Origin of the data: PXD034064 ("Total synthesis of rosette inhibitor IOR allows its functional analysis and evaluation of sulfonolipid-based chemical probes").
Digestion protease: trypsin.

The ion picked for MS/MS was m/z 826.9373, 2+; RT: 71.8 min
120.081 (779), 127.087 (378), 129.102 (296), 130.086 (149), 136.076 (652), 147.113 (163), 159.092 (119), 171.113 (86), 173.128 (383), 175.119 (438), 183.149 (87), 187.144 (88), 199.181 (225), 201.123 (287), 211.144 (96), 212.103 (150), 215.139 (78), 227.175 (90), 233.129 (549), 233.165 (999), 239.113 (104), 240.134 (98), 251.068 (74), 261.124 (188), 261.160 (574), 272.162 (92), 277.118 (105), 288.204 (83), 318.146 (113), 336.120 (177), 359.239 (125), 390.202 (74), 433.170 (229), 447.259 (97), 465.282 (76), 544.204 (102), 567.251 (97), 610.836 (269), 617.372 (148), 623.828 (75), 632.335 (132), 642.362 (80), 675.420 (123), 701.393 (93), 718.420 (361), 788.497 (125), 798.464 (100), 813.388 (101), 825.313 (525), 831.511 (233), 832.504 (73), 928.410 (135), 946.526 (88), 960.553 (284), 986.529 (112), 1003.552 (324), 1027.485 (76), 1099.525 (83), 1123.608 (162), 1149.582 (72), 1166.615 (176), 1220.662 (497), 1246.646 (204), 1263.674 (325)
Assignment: LFEPYGDITSK(+43.01)ALR - 90%
Modified residues: carbamylation on K11
Molecular formula: C75H117N19O23
Theoretical neutral mass: 1651.8570 Da
Precursor error: +1.9 ppm
Share of listed intensity explained: 56%
Bonds covered: 11 of 13
Measured neutral mass: 1651.860 Da
Order not fixed by the main ion series: L1-F2, S10-K11
Peak assignments:
| m/z | ion |
|---|---|
| 120.081 | immonium F |
| 136.076 | immonium Y |
| 175.119 | y1 |
| 187.144 | internal-IT-CO |
| 215.139 | internal-IT |
| 233.129 | internal-PY-CO |
| 233.165 | a2 |
| 261.124 | internal-PY |
| 261.160 | b2 |
| 277.118 | internal-FE |
| 288.204 | y2 |
| 318.146 | internal-PYG |
| 336.120 | internal-YGD |
| 359.239 | y3 |
| 390.202 | b3 |
| 433.170 | internal-PYGD |
| 617.372 | y5 |
| 623.828 | y11-NH3^2 |
| 632.335 | y11^2 |
| 701.393 | y6-NH3 |
| 718.420 | y6 |
| 831.511 | y7 |
| 946.526 | y8 |
| 986.529 | y9-NH3 |
| 1003.552 | y9 |
| 1149.582 | y10-NH3 |
| 1166.615 | y10 |
| 1246.646 | y11-NH3 |
| 1263.674 | y11 |